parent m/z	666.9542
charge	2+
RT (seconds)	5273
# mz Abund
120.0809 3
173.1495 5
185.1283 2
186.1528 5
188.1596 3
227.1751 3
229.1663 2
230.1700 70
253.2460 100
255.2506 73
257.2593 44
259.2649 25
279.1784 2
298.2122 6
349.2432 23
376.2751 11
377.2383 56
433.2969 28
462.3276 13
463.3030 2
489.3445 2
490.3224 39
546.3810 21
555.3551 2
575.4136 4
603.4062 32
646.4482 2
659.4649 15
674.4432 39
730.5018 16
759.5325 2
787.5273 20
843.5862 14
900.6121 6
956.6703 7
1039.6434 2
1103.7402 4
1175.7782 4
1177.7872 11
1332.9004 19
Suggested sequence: (tmt)-FILALLGK(tmt)
Probability correct: 99%
Elemental formula: C60[13C]8H115N11[15N]2O13
Calculated monoisotopic mass: 1331.8946 Da
Matched intensity: 61%
Bonds covered: 7 of 7
Protein match: Annexin (KIW84_056064, A0A9D4WX61)
Position in protein: 306-313
Order taken from the database: none
What each peak is: 120.0809 = immonium F, 185.1283 = int LA, 227.1751 = int IL, 230.1700 = tag ion, 298.2122 = int ILA, 349.2432 = a1, 376.2751 = y1, 377.2383 = b1, 433.2969 = y2, 462.3276 = a2, 490.3224 = b2, 546.3810 = y3, 575.4136 = a3, 603.4062 = b3, 646.4482 = a4, 659.4649 = y4, 674.4432 = b4, 730.5018 = y5, 759.5325 = a5, 787.5273 = b5, 843.5862 = y6, 900.6121 = b6, 956.6703 = y7, 1332.9004 = p

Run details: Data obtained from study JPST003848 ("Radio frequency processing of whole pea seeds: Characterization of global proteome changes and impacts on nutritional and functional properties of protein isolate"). Derived from Lathyrus oleraceus subsp. oleraceus. Conditions of this sample: material: seed protein isolate. Digestion of the proteins employed trypsin. Spectra were acquired on Q Exactive.